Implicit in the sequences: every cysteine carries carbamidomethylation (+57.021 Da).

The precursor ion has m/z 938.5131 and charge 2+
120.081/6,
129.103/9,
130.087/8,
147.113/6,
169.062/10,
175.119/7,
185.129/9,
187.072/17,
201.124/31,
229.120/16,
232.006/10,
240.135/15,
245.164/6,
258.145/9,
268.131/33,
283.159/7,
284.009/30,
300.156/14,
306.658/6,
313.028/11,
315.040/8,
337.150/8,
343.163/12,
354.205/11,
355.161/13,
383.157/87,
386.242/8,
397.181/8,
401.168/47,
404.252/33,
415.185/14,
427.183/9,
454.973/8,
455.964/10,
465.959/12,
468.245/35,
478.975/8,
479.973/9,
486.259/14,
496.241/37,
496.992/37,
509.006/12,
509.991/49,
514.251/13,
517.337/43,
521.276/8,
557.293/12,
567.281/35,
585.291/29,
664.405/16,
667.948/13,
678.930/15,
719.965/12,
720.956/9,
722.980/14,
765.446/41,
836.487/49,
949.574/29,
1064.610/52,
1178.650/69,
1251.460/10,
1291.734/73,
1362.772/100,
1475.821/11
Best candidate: EGVDIALNDIATFLGTVK
Conf.: near certain
PTMs: none
Formula: C84H138N20O28
Monoisotopic mass: 1874.9989 Da
Backbone bonds with an ion: 13 of 17
Species: Homo sapiens
Observed mass: 1875.012 Da
Stretches of unproven order: E1-G2, V3-D4, G15-V17
Marked peaks: imm F 120.081, y1-18 129.103, y1-17 130.087, y1 147.113, b2-18 169.062, int IA 185.129, b2 187.072, int TV 201.124, int DI 229.120, a3 258.145, b3-18 268.131, int DIA 300.156, int LND 343.163, b4-18 383.157, y4-18 386.242, b4 401.168, y4 404.252, a5 486.259, b5-18 496.241, b5 514.251, y5 517.337, a6 557.293, b6-18 567.281, b6 585.291, y6 664.405, y7 765.446, y8 836.487, y9 949.574, y10 1064.610, y11 1178.650, y12 1291.734, y13 1362.772

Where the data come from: The sample is from Homo sapiens. The enzyme used for digestion was trypsin. Method used for fragmentation: HCD.